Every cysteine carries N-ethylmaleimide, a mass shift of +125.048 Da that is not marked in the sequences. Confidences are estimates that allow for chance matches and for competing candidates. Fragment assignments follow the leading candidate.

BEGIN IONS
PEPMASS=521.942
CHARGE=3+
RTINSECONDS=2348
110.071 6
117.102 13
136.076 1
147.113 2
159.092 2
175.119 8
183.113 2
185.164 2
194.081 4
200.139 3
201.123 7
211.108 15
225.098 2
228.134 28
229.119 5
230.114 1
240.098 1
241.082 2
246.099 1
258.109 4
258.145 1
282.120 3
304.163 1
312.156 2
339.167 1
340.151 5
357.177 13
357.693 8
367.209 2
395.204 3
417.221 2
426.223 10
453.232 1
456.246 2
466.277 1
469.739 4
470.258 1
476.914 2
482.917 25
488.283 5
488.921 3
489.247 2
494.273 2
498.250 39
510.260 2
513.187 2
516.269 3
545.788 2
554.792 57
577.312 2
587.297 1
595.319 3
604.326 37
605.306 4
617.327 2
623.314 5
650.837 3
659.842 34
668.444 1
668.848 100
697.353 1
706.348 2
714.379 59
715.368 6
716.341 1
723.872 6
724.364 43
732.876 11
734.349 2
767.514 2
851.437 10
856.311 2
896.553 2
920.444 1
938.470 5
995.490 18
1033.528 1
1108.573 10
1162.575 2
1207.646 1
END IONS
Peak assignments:
y1 +R	175.12
y2 +E	304.16
y4 +AL	488.28
y5 +E	617.33
y6 +P	714.38
y6²⁺	357.69
y7 +H	851.44
y7²⁺	426.22
y8 +S	938.47
y8²⁺	469.74
y9 +G	995.49
y9²⁺	498.25
y10 +L	1108.57
y10²⁺	554.79
y11 +V	1207.65
y11²⁺	604.33
y12²⁺ +E	668.85
y13²⁺ +Q	732.88
y13³⁺	488.92
b2 +VQ	228.13
b3 +E	357.18
b4 +V	456.25
y6-NH3	697.35
y7-H2O²⁺	417.22
y9-H2O²⁺	489.25
y10-H2O²⁺	545.79
y11-H2O²⁺	595.32
y12-H2O²⁺	659.84
y13-H2O²⁺	723.87
y13-NH3²⁺	724.36
b2-NH3	211.11
b3-H2O	339.17
b3-NH3	340.15
a2	200.14
precursor-NH3³⁺	516.27
internal EV-CO	201.12
internal SH	225.10
internal EV	229.12
internal QE-CO	230.11
internal QE-H2O	240.10
internal QE	258.11
internal LGS	258.15
internal GSH	282.12
internal LGSH	395.20
internal QEVL	470.26
H immonium	110.07
Top candidate: VQEVLGSHPEALER
Match probability: 0.99
Formula: C67H110N20O23; Monoisotopic mass: 1562.8053 Da; Bonds covered: 12 of 13; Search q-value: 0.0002; Observed mass: 1562.804 Da

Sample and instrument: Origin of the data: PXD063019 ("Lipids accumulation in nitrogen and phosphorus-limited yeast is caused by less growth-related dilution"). The study's record names Yarrowia lipolytica and Rhodotorula toruloides. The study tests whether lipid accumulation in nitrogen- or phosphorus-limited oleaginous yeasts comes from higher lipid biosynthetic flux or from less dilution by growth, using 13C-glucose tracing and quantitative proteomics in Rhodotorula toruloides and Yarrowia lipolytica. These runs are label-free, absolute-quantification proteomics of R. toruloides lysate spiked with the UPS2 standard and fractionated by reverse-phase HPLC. The digestion used trypsin. Fragmentation: HCD.